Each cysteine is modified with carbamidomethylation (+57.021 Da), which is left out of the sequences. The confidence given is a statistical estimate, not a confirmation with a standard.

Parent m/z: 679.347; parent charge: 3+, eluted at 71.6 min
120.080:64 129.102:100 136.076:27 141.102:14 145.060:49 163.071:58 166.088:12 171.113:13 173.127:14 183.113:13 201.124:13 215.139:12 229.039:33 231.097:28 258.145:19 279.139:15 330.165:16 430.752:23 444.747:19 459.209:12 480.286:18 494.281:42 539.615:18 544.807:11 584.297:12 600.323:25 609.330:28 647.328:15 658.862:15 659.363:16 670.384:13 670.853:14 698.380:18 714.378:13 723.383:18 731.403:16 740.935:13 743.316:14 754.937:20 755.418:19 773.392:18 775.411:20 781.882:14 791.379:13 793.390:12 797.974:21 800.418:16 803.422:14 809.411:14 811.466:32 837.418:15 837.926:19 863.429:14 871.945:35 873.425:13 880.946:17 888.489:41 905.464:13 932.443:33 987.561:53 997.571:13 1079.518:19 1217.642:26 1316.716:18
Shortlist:
  KQKGADFLVTEVENGGSLGS [secure, 99%]
Molecular formula: C87H142N24O32 | Monoisotopic mass: 2035.0222 Da | Matched intensity: 53% | Cleavages seen: 10 of 19 | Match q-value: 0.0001 | Source protein: Pyruvate kinase PKM (PKM, P14618) | Measured neutral mass: 2035.019 Da | Order not shown by the fragments: K1-F7, N14-G16, G19-S20
Peak annotations: b2-H2O++ (120.080) | y2-H2O (145.060) | y2 (163.071) | internal LG (171.113) | internal VT-CO (173.127) | internal VT-H2O (183.113) | internal VT (201.124) | internal TE (231.097) | y3-H2O (258.145) | internal VTE (330.165) | b8++ (444.747) | internal TEVE (459.209) | b9++ (494.281) | b10++ (544.807) | b11-H2O++ (600.323) | b11++ (609.330) | b12++ (658.862) | b12++ 13C (659.363) | b13-H2O++ (714.378) | b13++ (723.383) | b7 (775.411) | b15-NH3++ (800.418) | b16++ (837.418) | b16++ 13C (837.926) | b17-H2O++ (871.945) | b17++ (880.946) | b8 (888.489) | b9 (987.561) | b11 (1217.642) | b12 (1316.716)

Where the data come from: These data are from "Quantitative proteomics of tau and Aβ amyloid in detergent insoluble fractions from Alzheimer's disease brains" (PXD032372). The sample analysed here came from Homo sapiens. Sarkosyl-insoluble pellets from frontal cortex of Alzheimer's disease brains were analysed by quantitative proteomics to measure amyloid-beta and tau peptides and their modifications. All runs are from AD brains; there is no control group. Conditions of this sample: material: frontal cortex; clinical group: Alzheimer's disease. Proteolytic enzyme: Lys-N. Note that the data were acquired on Orbitrap Eclipse with HCD fragmentation.